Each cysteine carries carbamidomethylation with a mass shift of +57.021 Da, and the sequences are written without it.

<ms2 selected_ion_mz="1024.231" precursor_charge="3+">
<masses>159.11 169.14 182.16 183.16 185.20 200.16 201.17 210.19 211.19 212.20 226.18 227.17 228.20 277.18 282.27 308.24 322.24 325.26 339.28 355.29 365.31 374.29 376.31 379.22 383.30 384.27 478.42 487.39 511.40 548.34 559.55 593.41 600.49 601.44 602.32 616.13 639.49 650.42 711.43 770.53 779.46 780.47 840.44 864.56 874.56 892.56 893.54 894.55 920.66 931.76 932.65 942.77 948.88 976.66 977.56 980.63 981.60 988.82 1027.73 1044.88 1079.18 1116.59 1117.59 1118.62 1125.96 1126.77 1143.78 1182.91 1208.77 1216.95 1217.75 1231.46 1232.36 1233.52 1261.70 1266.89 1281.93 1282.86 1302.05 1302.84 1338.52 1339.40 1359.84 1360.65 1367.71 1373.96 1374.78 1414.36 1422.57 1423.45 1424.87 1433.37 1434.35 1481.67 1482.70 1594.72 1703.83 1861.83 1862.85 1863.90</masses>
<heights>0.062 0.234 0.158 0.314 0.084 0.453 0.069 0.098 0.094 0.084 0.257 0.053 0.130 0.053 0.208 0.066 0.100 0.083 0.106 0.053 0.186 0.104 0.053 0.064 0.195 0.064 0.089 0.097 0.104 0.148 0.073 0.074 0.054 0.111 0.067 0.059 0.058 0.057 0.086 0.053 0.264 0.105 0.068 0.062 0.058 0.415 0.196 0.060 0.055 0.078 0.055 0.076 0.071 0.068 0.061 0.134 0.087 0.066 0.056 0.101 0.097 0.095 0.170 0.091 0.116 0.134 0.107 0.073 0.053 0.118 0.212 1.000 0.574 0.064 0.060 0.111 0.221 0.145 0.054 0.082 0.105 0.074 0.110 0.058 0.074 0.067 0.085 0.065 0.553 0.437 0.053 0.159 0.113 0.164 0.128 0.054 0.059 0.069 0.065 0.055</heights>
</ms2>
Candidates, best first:
#1 QVPALTPLYLLSAAEEIR(+10)DPLMQWLGK(+8), probability 98%
Elemental formula: C129[13C]12H226N28[15N]6O39S
Calculated monoisotopic mass: 3069.6692 Da
Bond coverage: 16 of 26
Stretches of unproven order: Q1-V2, P3-A4, S12-A13, A14-E16, P20-L21, W24-K27
Annotation:
y4	511.40
y5	639.49
y6	770.53
y8	980.63
y9^2	548.34
y10	1261.70
y11	1374.78
y14	1703.83
y16	1861.83
y16^2	931.76
y18^2	1044.88
y19^2	1125.96
y20^2	1182.91
y21^2	1231.46
y22^2	1281.93
y23^2	1338.52
y23^3	892.56
y25^2	1422.57
b2	228.20
b13	1367.71
b22^2	1216.95
b2-18	210.19
b4-17	379.22
b6-17	593.41
a2	200.16
y3 or b3	325.26
W immonium	159.11
y8 13C	981.60
y16 13C	1862.85

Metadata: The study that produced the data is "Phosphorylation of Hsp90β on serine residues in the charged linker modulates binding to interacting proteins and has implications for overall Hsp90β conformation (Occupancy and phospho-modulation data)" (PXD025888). In terms of species, the sample is from Homo sapiens. Instrument: Orbitrap Fusion. Fragments were measured at unit resolution, so match them within 0.5 m/z.